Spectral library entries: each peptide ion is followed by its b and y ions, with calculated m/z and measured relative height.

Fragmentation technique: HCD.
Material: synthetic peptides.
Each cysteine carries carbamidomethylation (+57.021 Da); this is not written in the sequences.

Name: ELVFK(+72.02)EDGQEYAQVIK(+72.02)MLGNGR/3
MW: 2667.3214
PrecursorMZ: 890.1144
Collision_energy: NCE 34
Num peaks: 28
175.1190 23 y1
232.1404 13 y2
243.1339 31 b2
342.2024 16 b3
346.1833 17 y3
403.2048 79 y4
424.2263 5 y7²⁺
480.7684 4 y8²⁺
489.2708 4 b4
516.2889 45 y5
624.2932 8 b10²⁺
647.3293 83 y6
689.3868 16 b5
705.8248 3 b11²⁺
818.4294 11 b6
847.4454 96 y7
854.9069 3 b14²⁺
933.4564 6 b7
960.5295 100 y8
1059.5979 47 y9
1118.5364 14 b9
1187.6565 30 y10
1247.5790 40 b10
1258.6936 20 y11
1410.6423 6 b11
1421.7570 6 y12
1481.6794 6 b12
1609.7380 4 b13

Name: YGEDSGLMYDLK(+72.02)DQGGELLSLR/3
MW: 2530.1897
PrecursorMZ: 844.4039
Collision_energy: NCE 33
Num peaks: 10
175.1190 38 y1
288.2030 11 y2
375.2350 14 y3
488.3191 13 y4
601.4032 13 y5
787.4672 16 y7
844.4887 100 y8
972.5472 27 y9
1087.5742 40 y10
1287.6903 8 y11

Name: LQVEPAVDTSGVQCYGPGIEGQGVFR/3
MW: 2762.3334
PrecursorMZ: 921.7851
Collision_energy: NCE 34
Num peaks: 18
175.1190 71 y1
242.1499 86 b2
322.1874 20 y2
341.2183 25 b3
470.2609 8 b4
478.2773 21 y4
530.2827 28 y10²⁺
606.3358 9 y5
663.3573 67 y6
737.4192 13 b7
792.3999 84 y7
905.4839 13 y8
962.5054 30 y9
1059.5582 92 y10
1116.5796 100 y11
1279.6429 37 y12
1439.6736 27 y13
1567.7322 15 y14

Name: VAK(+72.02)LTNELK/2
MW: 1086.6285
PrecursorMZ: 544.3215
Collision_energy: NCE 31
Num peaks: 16
147.1128 60 y1
171.1128 66 b2
260.1969 20 y2
293.1840 1 b5²⁺
371.2289 73 b3
389.2395 25 y3
459.2687 87 y7²⁺
484.3130 12 b4
494.7873 23 y8²⁺
503.2824 30 y4
604.3301 85 y5
699.4036 7 b6
717.4141 100 y6
828.4462 5 b7
917.5302 71 y7
988.5673 34 y8

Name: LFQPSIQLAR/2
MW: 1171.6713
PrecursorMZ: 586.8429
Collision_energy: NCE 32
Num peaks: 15
175.1190 12 y1
246.1561 5 y2
261.1598 21 b2
300.6950 1 y5²⁺
359.2401 7 y3
389.2183 7 b3
392.7374 8 y7²⁺
456.7667 1 y8²⁺
487.2987 14 y4
573.3031 1 b5
600.3828 3 y5
687.4148 7 y6
784.4676 100 y7
912.5261 14 y8
1059.5946 1 y9

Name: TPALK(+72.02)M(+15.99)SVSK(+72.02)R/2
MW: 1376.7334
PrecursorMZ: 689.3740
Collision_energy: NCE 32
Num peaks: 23
175.1190 100 y1
199.1077 45 b2
270.1448 84 b3
383.2289 19 b4
398.2051 4 y6²⁺
458.7440 1 b8²⁺
462.2671 33 y3
498.2632 24 y7²⁺
502.2601 12 b9²⁺
554.8052 10 y8²⁺
561.3355 19 y4
590.3237 13 y9²⁺
602.3181 55 b10²⁺
638.8501 44 y10²⁺
648.3675 73 y5
730.3804 5 b6
795.4029 60 y6
817.4124 5 b7
995.5190 55 y7
1003.5129 2 b9
1108.6030 19 y8
1179.6401 35 y9
1203.6289 4 b10